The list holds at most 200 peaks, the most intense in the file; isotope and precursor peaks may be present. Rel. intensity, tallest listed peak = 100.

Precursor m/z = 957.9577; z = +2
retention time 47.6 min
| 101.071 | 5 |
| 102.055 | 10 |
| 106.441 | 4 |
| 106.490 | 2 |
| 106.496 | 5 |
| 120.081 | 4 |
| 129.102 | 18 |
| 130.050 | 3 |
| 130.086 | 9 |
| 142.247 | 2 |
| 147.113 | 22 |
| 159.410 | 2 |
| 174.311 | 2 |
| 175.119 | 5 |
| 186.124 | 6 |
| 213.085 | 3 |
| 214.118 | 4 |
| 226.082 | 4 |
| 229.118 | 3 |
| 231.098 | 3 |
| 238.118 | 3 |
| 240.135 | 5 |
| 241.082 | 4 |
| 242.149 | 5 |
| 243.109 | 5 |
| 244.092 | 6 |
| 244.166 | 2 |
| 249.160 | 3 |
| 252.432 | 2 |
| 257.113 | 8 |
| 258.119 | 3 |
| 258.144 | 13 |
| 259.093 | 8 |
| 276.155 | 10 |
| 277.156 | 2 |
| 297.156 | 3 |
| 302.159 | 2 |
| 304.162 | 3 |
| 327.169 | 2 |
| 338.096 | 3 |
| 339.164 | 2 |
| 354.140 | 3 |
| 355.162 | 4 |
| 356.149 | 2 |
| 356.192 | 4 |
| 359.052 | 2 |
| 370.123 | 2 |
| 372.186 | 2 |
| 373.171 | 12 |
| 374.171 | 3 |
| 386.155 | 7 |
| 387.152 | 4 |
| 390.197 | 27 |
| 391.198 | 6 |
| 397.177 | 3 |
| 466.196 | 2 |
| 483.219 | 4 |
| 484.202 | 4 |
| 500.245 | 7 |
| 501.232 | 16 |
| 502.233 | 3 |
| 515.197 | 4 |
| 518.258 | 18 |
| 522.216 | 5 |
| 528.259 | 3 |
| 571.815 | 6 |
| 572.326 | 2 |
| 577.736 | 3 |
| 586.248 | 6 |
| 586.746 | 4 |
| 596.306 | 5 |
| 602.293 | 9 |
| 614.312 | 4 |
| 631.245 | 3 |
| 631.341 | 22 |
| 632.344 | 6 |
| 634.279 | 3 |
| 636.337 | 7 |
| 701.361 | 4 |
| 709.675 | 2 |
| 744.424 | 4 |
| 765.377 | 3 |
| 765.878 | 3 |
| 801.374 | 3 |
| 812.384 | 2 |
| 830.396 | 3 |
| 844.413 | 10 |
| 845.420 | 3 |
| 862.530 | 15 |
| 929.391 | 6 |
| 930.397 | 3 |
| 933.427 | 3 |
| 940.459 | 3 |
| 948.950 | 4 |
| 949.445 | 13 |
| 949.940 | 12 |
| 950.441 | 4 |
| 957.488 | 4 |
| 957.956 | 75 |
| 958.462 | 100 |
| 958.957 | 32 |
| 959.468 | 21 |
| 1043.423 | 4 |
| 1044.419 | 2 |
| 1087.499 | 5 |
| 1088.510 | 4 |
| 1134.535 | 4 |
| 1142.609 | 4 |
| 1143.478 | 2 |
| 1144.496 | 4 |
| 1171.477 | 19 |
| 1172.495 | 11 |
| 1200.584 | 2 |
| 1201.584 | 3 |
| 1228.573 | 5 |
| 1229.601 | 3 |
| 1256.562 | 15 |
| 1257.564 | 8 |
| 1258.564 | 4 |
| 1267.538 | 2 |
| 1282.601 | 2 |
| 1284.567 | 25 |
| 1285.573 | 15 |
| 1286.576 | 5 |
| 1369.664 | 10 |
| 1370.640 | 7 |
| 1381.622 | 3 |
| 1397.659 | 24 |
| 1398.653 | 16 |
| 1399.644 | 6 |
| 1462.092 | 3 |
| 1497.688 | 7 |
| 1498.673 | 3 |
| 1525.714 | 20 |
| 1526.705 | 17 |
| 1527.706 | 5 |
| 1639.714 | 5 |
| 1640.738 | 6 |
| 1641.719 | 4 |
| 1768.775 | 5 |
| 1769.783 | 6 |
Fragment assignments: 101.071 is imm Q, 102.055 is imm E, 129.102 is y(1)-18, 130.086 is y(1)-17, 147.113 is y(1), 226.082 is NE-18 internal, 229.118 is a(2), 231.098 is EE-28 internal, 241.082 is EE-18 internal, 242.149 is QI internal, 243.109 is NQ internal, 244.092 is NE internal, 257.113 is b(2), 258.119 is b(2)+i, 258.144 is y(2)-18, 259.093 is EE internal, 276.155 is y(2), 277.156 is y(2)+i, 356.192 is NQI internal, 372.186 is y(3)-18, 373.171 is y(3)-17, 374.171 is y(3)-17+i, 386.155 is b(3), 390.197 is y(3), 391.198 is y(3)+i, 500.245 is y(4)-18, 501.232 is y(4)-17, 502.233 is y(4)-17+i, 515.197 is b(4), 518.258 is y(4), 522.216 is b(8)^2, 571.815 is y(9)^2, 577.736 is b(9)-17^2, 586.248 is b(9)^2, 586.746 is b(9)^2+i, 614.312 is y(5)-17, 631.341 is y(5), 632.344 is y(5)+i, 634.279 is b(10)-17^2, 636.337 is y(10)^2, 744.424 is y(6), 765.377 is y(12)^2, 765.878 is y(12)^2+i, 929.391 is b(7), 930.397 is b(7)+i, 948.950 is prec-18^2, 949.445 is prec-17^2, 949.940 is prec-17^2+i, 950.441 is prec-17^2+2i, 957.956 is prec^2, 958.462 is prec^2+i, 958.957 is prec^2+2i, 1043.423 is b(8), 1044.419 is b(8)+i, 1171.477 is b(9), 1267.538 is b(10)-17, 1284.567 is b(10), 1285.573 is b(10)+i, 1286.576 is b(10)+2i, 1369.664 is a(11), 1397.659 is b(11), 1398.653 is b(11)+i, 1525.714 is b(12), 1526.705 is b(12)+i, 1527.706 is b(12)+2i, 1768.775 is b(14), 1769.783 is b(14)+i
Candidates:
  (fo)-VEEEEERNQILQNEK - 0.85
  something else - 0.15
PTMs: formylation on the N-terminus | Elemental formula: C78H127N23O33 | Theoretical neutral mass: 1913.8967 Da | Mass error: +2.2 ppm | Bond coverage: 13 of 14 | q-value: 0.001 | From protein: Myosin-10 (MYH10, P35580) | Precursor neutral mass: 1913.901 Da

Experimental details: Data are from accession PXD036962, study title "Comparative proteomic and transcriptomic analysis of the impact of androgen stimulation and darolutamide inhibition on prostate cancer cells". The sample material stems from Homo sapiens. Peptides were generated by digestion with trypsin. For these measurements the instrument was Q Exactive Plus and fragmentation was done by HCD.